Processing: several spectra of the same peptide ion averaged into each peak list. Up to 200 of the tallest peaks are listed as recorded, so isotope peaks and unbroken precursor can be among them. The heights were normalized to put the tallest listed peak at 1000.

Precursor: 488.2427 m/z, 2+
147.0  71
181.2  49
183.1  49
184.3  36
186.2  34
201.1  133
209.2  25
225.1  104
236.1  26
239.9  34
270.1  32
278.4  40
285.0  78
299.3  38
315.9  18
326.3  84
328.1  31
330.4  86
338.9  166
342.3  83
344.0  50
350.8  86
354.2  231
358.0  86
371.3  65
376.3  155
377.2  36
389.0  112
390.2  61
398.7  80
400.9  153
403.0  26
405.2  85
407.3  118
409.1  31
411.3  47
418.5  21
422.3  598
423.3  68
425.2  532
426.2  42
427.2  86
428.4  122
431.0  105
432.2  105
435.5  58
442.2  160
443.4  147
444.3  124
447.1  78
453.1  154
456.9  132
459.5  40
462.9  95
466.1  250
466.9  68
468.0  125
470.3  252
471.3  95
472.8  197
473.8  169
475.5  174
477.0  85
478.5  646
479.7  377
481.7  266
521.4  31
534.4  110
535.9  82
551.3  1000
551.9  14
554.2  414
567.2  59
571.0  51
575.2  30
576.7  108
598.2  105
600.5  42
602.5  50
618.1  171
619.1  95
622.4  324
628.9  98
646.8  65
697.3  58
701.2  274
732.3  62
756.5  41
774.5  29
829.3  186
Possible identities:
* Q[Gln->pyro-Glu]LEAEFQK: strong
Modified residues: cyclisation to pyroglutamate on Q1
Chemical formula: C44H66N10O15
Explained intensity: 36%
Cleavages seen: 6 of 7
Source protein: Probable prefoldin subunit 2 (SPAC227.10, Q9UTC9)
Species: Schizosaccharomyces pombe
Fragment ions: y4 at 551.3; y3 at 422.3; b4 at 425.2; b5 at 554.2; y5 at 622.4; b6 at 701.2; b3 at 354.2; b7 at 829.3; y6++ at 376.3; b2 at 225.1; y3-NH3 at 405.2; a3 at 326.3; y1 at 147.0; y3 isotope at 423.3; b4 isotope at 426.2

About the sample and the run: Sample: Schizosaccharomyces pombe. Ions fragmented via CID. Fragments were measured at unit resolution, so match them within 0.5 m/z.